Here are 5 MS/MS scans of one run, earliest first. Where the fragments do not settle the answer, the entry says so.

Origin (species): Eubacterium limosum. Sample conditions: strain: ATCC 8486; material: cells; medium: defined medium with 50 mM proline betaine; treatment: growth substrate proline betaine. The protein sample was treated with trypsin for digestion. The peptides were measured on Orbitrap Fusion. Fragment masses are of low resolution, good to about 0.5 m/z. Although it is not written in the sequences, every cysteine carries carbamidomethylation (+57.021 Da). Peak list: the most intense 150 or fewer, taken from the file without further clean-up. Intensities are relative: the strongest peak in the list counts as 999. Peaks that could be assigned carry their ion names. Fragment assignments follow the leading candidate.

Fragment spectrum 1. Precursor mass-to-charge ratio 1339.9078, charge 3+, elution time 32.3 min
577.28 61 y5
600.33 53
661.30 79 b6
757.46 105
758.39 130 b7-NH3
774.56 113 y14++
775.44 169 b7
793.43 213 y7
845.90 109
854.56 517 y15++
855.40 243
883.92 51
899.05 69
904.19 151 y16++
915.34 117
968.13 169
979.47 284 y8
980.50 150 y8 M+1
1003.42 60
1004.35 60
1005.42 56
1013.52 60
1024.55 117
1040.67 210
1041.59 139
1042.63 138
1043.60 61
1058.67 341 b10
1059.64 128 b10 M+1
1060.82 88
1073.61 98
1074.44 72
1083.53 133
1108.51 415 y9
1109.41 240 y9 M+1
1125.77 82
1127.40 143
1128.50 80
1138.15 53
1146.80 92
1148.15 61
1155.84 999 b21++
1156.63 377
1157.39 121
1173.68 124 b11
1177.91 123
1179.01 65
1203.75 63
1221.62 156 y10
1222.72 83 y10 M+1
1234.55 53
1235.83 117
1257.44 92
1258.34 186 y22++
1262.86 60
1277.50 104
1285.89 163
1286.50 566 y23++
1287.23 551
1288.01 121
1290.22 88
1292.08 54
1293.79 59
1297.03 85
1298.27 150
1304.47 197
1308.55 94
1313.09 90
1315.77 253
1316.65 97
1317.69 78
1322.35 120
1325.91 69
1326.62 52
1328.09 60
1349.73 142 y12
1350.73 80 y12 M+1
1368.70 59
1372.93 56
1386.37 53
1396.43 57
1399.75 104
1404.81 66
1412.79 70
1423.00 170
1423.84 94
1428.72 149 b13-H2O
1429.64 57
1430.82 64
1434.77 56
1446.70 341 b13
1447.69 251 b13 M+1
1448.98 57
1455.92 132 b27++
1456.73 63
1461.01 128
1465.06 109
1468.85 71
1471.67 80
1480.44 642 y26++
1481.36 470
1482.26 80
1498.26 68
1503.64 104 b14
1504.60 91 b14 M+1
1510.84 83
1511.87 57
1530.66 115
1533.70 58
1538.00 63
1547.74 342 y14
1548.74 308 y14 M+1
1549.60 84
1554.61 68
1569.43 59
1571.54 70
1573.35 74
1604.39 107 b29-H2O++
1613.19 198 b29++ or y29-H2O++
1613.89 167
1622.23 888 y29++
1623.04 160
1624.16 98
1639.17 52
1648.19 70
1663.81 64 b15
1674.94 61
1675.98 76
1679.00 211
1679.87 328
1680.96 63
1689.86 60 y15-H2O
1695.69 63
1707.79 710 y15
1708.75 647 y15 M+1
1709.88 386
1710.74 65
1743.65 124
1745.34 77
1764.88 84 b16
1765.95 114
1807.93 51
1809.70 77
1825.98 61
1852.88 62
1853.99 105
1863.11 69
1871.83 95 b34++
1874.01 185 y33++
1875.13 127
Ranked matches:
- VATPYENPSVDCIGCTSCAQ[+0.9840]VCPTGAIEWSEDGETR (confidence 0.80)
- VATPYENPSVDCIGCTSCAQVCPTGAIEWSEDGETR selected as M+1 (confidence 0.05)
Either deamidation, or the instrument picked a heavier isotope.
Neutral mass: 4016.702 Da

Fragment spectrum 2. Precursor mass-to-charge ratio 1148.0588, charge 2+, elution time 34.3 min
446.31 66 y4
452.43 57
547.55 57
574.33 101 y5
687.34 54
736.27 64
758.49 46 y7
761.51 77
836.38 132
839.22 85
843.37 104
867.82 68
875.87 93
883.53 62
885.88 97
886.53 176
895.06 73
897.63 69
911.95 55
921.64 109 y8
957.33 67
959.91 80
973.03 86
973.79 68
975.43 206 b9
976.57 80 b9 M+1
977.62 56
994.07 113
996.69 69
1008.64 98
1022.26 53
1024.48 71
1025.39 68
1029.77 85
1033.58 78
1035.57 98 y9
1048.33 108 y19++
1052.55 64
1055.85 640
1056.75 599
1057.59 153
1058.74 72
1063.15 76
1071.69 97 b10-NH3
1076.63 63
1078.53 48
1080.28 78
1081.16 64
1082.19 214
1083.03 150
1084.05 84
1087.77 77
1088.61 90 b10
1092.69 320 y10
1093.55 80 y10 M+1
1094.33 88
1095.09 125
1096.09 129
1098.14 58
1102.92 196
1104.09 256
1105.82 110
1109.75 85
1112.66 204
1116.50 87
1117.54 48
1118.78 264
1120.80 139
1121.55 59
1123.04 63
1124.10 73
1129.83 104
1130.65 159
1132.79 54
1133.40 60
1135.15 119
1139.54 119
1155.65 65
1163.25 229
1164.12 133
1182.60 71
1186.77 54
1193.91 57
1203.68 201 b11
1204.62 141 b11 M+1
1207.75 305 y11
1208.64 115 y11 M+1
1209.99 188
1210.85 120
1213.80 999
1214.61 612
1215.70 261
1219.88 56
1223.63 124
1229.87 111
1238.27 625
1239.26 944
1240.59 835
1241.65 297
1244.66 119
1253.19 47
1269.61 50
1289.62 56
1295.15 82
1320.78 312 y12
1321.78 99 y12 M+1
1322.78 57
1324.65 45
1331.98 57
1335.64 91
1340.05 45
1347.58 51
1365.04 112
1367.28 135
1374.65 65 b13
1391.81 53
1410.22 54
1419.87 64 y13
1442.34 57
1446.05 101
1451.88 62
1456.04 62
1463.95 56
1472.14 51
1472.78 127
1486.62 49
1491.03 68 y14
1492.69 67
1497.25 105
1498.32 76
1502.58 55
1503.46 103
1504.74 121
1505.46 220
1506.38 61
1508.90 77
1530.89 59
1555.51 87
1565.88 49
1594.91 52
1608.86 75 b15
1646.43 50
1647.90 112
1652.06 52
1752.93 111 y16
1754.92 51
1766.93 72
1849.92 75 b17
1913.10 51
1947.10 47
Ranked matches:
- SLQDVDM[+15.9949]AVIN[+0.9840]GNYALQADLK (confidence 0.90)
Neutral mass: 2294.103 Da
Stretches of unproven order: S1-L2, Q3-V5, D6-M7, A18-K21

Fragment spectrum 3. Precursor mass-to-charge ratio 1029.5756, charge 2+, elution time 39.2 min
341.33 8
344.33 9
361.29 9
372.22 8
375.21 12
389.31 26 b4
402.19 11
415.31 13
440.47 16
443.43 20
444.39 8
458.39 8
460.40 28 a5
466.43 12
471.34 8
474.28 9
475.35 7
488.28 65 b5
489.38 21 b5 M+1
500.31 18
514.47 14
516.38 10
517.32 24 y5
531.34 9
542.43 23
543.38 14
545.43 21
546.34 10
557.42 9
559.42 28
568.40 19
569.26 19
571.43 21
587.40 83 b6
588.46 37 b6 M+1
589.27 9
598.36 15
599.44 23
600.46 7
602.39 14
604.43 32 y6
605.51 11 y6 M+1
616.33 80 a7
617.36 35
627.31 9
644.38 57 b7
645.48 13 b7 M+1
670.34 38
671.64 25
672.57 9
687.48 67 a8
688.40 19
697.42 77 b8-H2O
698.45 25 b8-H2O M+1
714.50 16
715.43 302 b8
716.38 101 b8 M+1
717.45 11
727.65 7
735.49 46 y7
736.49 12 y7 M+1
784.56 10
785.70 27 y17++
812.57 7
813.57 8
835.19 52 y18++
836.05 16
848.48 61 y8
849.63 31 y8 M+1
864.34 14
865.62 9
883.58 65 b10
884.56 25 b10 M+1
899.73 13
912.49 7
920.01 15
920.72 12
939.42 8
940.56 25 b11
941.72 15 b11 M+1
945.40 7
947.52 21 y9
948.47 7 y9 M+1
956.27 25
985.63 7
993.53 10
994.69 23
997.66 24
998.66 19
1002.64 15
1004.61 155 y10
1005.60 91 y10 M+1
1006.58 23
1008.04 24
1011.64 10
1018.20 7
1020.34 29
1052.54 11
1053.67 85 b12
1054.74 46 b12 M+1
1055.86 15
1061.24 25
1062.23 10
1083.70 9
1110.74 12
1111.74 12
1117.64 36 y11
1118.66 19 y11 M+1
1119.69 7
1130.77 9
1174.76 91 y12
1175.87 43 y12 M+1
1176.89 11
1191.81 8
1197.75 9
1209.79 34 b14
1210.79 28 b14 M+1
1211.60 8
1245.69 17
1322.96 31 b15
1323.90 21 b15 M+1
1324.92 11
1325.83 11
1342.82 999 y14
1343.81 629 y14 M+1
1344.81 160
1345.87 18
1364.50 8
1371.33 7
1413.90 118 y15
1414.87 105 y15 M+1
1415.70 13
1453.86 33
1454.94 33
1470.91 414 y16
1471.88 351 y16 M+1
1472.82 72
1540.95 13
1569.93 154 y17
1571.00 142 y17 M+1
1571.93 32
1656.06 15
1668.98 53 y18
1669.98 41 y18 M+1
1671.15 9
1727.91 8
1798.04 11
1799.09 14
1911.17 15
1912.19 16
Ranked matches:
- AFGIVVGAPAGIGVLMSDAALK selected as M+1 (confidence 0.99)
Protein: Microcompartment protein PduB (pduB, A0A0U3E083)
Neutral mass: 2057.137 Da (M+1 peak)
Stretches of unproven order: A1-I4, P9-A10, D18-K22

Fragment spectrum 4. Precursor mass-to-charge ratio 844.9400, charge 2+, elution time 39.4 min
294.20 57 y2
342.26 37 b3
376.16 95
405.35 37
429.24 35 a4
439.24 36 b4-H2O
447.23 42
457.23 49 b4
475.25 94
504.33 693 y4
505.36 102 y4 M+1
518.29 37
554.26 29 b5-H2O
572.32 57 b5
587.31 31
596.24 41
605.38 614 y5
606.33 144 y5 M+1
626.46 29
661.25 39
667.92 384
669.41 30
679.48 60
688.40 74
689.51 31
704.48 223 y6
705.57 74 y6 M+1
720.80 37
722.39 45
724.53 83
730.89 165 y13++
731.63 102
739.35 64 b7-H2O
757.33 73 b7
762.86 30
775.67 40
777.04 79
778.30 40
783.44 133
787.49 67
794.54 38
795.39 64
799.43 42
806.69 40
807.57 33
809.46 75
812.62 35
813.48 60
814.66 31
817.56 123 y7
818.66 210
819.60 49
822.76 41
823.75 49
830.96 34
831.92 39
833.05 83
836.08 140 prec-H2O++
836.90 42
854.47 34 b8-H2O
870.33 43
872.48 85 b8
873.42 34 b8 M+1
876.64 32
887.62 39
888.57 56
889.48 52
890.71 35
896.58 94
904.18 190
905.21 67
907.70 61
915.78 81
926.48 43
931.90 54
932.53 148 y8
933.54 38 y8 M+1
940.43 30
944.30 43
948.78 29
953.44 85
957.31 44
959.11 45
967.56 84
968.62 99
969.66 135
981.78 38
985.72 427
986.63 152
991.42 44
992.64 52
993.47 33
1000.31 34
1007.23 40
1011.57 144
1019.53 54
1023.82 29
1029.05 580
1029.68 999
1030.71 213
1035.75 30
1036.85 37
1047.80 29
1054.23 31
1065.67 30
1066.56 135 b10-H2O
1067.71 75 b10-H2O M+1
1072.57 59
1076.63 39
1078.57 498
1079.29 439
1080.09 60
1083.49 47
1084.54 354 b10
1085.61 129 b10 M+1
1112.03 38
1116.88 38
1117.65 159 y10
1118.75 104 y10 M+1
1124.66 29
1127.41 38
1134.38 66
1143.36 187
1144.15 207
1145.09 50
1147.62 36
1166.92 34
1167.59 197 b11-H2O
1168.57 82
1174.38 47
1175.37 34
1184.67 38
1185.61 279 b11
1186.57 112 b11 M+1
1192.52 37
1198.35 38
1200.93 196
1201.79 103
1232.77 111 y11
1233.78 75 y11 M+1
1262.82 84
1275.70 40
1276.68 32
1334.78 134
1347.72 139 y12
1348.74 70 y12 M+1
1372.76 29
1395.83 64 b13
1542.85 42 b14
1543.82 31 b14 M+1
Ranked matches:
- N[+0.9840]LLDDGQDIVTPLFK (confidence 0.99)
Neutral mass: 1687.865 Da
Stretches of unproven order: N1-L2, G6-Q7, P12-L13

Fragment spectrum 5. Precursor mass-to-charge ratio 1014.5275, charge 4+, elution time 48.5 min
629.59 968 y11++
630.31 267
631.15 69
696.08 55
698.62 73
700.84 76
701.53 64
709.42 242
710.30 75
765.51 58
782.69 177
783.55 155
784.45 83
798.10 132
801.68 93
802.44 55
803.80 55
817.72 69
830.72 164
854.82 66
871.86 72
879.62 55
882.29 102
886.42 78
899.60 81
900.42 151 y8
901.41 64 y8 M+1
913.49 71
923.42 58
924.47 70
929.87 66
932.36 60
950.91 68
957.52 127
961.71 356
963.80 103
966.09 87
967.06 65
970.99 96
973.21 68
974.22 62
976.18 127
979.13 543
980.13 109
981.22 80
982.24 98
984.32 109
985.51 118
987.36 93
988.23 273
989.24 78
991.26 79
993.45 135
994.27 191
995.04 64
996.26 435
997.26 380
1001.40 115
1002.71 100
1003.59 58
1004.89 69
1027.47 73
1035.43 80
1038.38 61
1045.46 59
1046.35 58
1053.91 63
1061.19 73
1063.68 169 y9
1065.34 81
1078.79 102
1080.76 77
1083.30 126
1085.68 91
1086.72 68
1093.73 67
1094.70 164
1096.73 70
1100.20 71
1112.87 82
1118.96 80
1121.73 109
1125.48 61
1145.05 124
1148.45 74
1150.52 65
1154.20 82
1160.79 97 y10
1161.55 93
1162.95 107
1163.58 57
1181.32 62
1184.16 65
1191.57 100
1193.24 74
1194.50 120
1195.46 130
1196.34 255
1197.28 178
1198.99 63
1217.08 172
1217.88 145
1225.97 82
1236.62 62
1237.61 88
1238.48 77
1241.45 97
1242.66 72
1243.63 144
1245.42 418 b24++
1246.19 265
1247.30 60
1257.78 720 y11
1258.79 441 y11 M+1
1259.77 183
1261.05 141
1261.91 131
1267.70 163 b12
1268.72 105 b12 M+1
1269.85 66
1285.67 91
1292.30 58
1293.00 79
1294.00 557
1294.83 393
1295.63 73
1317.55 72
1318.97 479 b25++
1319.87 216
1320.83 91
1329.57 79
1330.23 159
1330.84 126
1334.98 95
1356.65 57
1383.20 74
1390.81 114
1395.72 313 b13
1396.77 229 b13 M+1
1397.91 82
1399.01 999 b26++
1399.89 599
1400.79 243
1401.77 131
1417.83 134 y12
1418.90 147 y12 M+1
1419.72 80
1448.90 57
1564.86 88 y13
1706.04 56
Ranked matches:
- DINEAAALINELKPLVEGAEAEVVFCPPYVDLVEAVR selected as M+2 (confidence 0.85)
Protein: Triosephosphate isomerase (tpiA, A0AAC9QR18)
Neutral mass: 4054.081 Da (M+2 peak)
Stretches of unproven order: D1-L12, P14-V24, V30-R37